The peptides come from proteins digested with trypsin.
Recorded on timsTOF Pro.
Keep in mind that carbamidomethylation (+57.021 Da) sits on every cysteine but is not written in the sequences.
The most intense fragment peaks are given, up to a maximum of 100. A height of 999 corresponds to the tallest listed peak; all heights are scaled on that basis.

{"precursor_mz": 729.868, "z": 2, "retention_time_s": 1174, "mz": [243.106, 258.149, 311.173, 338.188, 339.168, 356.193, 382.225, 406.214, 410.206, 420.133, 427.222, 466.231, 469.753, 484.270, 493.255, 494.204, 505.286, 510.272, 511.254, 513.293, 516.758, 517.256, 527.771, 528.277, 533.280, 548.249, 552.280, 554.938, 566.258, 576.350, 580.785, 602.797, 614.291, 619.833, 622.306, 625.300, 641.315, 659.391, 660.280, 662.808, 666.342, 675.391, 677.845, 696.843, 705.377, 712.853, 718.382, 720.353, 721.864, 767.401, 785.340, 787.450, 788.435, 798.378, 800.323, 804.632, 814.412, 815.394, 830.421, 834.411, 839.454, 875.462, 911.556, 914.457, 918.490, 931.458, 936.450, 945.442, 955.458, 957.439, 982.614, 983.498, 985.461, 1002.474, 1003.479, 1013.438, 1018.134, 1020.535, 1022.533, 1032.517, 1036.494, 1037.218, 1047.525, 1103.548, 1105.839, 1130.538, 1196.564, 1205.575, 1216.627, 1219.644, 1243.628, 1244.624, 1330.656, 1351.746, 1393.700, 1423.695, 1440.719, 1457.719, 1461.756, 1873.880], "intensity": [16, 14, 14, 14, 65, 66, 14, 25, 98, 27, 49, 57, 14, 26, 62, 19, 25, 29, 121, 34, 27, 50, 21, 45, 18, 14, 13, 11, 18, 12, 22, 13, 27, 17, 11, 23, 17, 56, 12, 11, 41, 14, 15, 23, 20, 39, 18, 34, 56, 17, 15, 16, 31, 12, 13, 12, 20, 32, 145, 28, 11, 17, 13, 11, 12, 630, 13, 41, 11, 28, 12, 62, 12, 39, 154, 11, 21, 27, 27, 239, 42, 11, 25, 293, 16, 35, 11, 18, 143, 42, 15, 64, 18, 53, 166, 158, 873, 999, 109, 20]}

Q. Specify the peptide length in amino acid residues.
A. Length: 13 residues.

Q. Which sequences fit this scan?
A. QNIATPEEAVCVK [confident, 99%]

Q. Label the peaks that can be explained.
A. b2 (243.106); b3-H2O (338.188); b3-NH3 (339.168); b3 (356.193); y3 (406.214); b4-NH3 (410.206); b4 (427.222); y8 2+ (466.231); y4 (505.286); b5-H2O (510.272); b5-NH3 (511.254); y9 2+ (516.758); b5 (528.277); y10 2+ (552.280); y7 (834.411); y8 (931.458); b9-H2O (936.450); y9 (1032.517); b10-NH3 (1036.494); y10 (1103.548); y11 (1216.627); y12 (1330.656)

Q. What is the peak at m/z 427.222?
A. m/z 427.222 is labelled b4, which refers to the first 4 residues (QNIA), charge 1+.

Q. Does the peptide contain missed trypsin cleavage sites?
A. Missed sites: 0.

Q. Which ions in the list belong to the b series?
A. b2, b3, b4 and b5.

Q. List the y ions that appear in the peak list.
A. y3, y4, y7, y8, y9, y10, y11 and y12.